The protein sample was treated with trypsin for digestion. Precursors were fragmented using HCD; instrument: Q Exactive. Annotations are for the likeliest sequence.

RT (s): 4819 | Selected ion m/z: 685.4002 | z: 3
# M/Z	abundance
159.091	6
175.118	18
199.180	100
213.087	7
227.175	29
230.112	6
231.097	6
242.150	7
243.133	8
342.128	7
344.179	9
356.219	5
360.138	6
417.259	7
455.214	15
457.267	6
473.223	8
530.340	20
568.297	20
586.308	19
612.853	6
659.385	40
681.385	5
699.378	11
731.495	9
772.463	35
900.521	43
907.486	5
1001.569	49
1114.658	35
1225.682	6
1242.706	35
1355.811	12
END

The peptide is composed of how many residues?
The peptide has 16 residues.

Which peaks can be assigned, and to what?
199.180: a2, 1001.569: y7, 900.521: y6, 659.385: y4, 1242.706: y9, 772.463: y5, 1114.658: y8, 227.175: b2, 530.340: y3, 568.297: b5-H2O, 586.308: b5, 175.118: y1, 1355.811: y10, 699.378: b6, 344.179: internal IET, 473.223: internal IETE, 243.133: internal IE, 342.128: internal ETE-H2O, 417.259: y2, 213.087: internal ET-H2O, 242.150: internal LQ, 457.267: b4, 612.853: y9-H2O++, 231.097: internal ET, 230.112: internal TQ, 1225.682: y9-NH3, 360.138: internal ETE, 681.385: b6-H2O, 356.219: b3

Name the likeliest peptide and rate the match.
LIETELLQLTQLELK(+114.04)R (confidence 0.99)

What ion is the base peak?
The peak at m/z 199.180 is a2: the first 2 residues (LI), charge 1+, minus CO.

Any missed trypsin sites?
Missed sites: 0.

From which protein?
E3 ubiquitin-protein ligase LRSAM1 (Lrsam1, Q80ZI6), residues 477 to 492.